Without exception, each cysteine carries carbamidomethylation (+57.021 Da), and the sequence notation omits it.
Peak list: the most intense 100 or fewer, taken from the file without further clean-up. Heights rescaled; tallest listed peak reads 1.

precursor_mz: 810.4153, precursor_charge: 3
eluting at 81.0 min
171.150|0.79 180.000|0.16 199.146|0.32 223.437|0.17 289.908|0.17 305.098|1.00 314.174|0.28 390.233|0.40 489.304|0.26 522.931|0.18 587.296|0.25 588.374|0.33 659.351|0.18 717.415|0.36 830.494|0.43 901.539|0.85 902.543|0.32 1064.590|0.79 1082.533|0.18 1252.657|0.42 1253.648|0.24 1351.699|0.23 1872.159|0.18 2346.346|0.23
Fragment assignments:
  390.233 y4
  489.304 y5 +V
  588.374 y6 +V
  717.415 y7 +E
  830.494 y8 +L
  901.539 y9 +A
  1064.590 y10 +Y
  1252.657 y12 +GM
  199.146 b2 +VV
  314.174 b3 +D
  587.296 b6 +TTA
  171.150 a2
  902.543 y9 13C
First choice: VVDTTAAGDTFVGMYALEVVTAAK - 0.90
PTMs: none; Chemical formula: C108H173N25O36S; Theoretical neutral mass: 2428.2196 Da; Precursor error: +1.8 ppm

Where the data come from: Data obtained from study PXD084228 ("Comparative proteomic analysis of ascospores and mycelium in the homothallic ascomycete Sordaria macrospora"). The material is from Sordaria macrospora. Experimental condition: genotype: wild type; medium: SWG medium. enzyme=trypsin. Run on Q Exactive HF, fragmented with HCD.